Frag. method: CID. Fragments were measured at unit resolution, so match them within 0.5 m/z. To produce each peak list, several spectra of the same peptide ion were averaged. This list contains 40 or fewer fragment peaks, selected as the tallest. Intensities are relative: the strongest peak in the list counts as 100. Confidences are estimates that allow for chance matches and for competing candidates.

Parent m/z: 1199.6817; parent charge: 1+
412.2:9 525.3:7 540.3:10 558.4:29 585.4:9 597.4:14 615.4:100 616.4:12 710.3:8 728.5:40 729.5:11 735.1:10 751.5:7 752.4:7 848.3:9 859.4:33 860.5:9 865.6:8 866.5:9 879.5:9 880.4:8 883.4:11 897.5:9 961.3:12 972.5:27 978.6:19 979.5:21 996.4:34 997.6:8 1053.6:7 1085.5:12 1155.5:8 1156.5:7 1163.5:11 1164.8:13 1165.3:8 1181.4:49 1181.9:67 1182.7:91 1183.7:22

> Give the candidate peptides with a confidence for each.
NILMIGPTGVGK
Posterior probability: 99%

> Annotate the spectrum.
558.4 (y6); 615.4 (y7); 728.5 (y8); 859.4 (y9); 972.5 (y10); 1085.5 (y11); 585.4 (b5); 897.5 (b9); 996.4 (b10); 1053.6 (b11); 540.3 (y6-H2O); 597.4 (y7-H2O); 710.3 (y8-H2O); 879.5 (b9-H2O); 978.6 (b10-H2O); 1181.9 (p-H2O); 1182.7 (p-NH3); 616.4 (y7 13C); 729.5 (y8 13C); 860.5 (y9 13C); 997.6 (b10 13C)

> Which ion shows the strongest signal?
m/z 615.4 is y7: the last 7 residues (GPTGVGK), charge 1+.

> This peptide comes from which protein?
ATP-dependent protease ATPase subunit HslU (hslU, P0A6H5), residues 52 to 63.

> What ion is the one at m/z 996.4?
The identity of the m/z 996.4 peak is b10: the first 10 residues (NILMIGPTGV), charge 1+.

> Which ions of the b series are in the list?
b5, b9, b10 and b11.